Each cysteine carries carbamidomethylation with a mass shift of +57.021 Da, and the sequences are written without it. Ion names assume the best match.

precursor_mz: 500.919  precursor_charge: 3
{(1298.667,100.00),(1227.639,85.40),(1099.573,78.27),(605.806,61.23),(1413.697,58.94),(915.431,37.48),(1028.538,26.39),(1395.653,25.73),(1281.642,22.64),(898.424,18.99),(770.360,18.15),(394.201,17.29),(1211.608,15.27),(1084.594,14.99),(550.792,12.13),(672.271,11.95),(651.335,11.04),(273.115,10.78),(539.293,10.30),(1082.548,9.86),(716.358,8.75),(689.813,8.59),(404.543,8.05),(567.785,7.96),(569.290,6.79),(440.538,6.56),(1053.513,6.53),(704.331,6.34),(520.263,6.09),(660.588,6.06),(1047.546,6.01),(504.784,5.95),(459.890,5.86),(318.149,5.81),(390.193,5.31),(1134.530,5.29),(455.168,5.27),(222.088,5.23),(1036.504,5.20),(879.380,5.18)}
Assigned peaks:
ion	m/z
y5	716.358
y6++	394.201
y8	1028.538
y9	1099.573
y10	1227.639
y11	1298.667
y12	1413.697
y7-NH3	898.424
y9-NH3	1082.548
y10-NH3++	605.806
y11-NH3	1281.642
Best candidate: SDAQALQACPQRR
Probability correct: 99%
Modified residues: only the fixed ones; Intensity explained: 63%; Bond coverage: 7 of 12; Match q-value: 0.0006; Measured neutral mass: 1499.735 Da; Order not shown by the fragments: L6-Q7, C9-R13

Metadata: Digestion: trypsin. Note that the instrument was timsTOF Pro.